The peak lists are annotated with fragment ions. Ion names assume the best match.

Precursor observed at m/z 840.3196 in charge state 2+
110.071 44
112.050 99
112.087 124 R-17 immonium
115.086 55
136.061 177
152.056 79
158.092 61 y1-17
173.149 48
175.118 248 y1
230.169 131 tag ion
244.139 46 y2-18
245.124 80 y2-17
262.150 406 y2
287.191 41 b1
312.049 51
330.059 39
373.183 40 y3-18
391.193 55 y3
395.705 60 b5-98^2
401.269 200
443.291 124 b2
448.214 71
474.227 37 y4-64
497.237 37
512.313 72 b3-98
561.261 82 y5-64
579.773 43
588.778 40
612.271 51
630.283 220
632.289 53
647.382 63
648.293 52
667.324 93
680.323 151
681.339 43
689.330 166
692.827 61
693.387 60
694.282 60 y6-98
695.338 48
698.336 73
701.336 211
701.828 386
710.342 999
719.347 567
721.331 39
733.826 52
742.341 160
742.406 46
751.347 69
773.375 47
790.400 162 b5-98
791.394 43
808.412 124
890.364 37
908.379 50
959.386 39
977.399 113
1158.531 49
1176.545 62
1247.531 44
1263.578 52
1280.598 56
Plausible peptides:
#1 (tmt)-GRS(ph)YDS(ph)SM(ox)ESR [weak, 45%]
#2 (tmt)-GRSYDS(ph)S(ph)M(ox)ESR [very weak, 35%]
#3 (tmt)-GRS(ph)YDSS(ph)M(ox)ESR [very weak, 20%]
Precursor neutral mass: 1678.625 Da

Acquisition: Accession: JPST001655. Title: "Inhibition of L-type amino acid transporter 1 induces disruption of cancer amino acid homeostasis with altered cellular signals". Taxonomy: Homo sapiens. Tryptic phosphopeptides enriched by Fe(III)-IMAC, TMT 10-plex labeled, mixed, high pH C18 fractionated; nano LC-MS/MS on Q Exactive, MS2-based TMT quantitation. Recorded for this sample: material: biliary tract cancer cells; strain: KKU-100; time: 15 min; extract: Fe(III)-IMAC phosphopeptide enrichment. Enzymatic digestion was performed using trypsin. Instrument of acquisition: Q Exactive.